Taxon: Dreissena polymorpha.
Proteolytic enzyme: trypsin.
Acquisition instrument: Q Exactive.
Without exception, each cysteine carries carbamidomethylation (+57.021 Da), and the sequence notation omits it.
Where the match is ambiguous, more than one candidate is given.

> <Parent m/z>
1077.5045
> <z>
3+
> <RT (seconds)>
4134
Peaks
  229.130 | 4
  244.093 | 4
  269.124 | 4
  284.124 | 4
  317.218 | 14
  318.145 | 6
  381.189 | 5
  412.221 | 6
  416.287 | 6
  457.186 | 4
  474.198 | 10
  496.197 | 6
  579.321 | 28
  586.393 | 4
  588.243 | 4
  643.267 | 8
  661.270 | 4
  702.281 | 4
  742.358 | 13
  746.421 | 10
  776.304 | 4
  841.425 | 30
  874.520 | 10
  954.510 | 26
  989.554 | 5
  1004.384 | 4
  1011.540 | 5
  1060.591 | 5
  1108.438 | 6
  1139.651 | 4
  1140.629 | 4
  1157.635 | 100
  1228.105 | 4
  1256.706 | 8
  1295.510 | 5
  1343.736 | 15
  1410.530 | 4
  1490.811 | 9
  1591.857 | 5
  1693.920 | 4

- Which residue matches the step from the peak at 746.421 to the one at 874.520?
  A residue mass of 128.095, that of lysine (K), matches the observed gap of 128.099.

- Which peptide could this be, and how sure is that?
  GMGGPGGFDGGNYQDQTTFSVPADKCGLVIGK
Reliability: high

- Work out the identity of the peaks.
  [(317.218, "y3+"), (416.287, "y4+"), (586.393, "y6+"), (746.421, "y7+"), (874.520, "y8+"), (989.554, "y9+"), (1060.591, "y10+"), (1157.635, "y11+"), (579.321, "y11++"), (1256.706, "y12+"), (1343.736, "y13+"), (1490.811, "y14+"), (1591.857, "y15+"), (1228.105, "y23++"), (457.186, "b6+"), (661.270, "b8+"), (776.304, "b9+"), (1004.384, "b12+"), (1295.510, "b14+"), (1410.530, "b15+"), (496.197, "b7-H2O+"), (643.267, "b8-H2O+"), (244.093, "internal QD"), (269.124, "internal GGPG"), (284.124, "internal PAD"), (412.221, "internal PADK"), (474.198, "internal PGGFD")]

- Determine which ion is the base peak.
  Identity of m/z 1157.635: y11+ - the last 11 residues (PADKCGLVIGK), charge 1+.

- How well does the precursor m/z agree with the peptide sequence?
  +3.3 ppm, based on a calculated m/z of 1077.5009.